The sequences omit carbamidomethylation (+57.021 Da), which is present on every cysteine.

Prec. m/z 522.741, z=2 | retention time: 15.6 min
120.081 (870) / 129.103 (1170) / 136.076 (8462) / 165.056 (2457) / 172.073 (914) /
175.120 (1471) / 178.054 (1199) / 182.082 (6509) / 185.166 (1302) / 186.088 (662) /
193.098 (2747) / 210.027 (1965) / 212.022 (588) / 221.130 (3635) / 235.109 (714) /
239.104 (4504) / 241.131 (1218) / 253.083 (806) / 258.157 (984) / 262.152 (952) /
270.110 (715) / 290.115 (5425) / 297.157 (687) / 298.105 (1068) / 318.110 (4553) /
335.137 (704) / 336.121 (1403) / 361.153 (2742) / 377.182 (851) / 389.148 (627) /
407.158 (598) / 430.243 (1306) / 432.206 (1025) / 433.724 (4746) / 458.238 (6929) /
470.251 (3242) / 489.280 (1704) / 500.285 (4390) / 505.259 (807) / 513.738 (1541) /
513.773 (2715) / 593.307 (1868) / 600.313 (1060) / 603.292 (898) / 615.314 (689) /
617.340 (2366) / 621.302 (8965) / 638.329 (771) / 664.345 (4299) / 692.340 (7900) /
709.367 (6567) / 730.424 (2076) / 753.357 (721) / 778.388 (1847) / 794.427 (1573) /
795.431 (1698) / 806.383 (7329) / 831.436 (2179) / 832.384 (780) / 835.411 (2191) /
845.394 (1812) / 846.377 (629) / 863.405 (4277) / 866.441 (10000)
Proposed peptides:
- TRAEYANGY (secure)
Chemical formula: C45H65N13O16
Cleavages seen: 6 of 8
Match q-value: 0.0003
Termini: one end was not made by the enzyme
Residues the ladder does not order: T1-R2, A3-E4
Peak identities: 182.082 is y1; 239.104 is y2; 258.157 is b2; 458.238 is b4; 621.302 is b5; 692.340 is b6; 806.383 is b7; 863.405 is b8; 432.206 is b8²⁺; 335.137 is y3-H2O; 336.121 is y3-NH3; 407.158 is y4-NH3; 241.131 is b2-NH3; 603.292 is b5-H2O; 845.394 is b8-H2O; 846.377 is b8-NH3; 430.243 is a4; 593.307 is a5; 664.345 is a6; 778.388 is a7; 835.411 is a8; 513.738 is prec-H2O²⁺; 136.076 is imm(Y)

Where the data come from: The origin of the sample is Candidatus Kuenenia stuttgartensis. Cell extract of the anammox bacterium Kuenenia stuttgartiensis strain CSTR1 was separated by size exclusion chromatography into 0.5 mL fractions. Each fraction and the crude extract were analysed by shotgun proteomics to map protein elution profiles. The peptides result from digestion with trypsin. Run on Orbitrap Fusion, fragmented with HCD.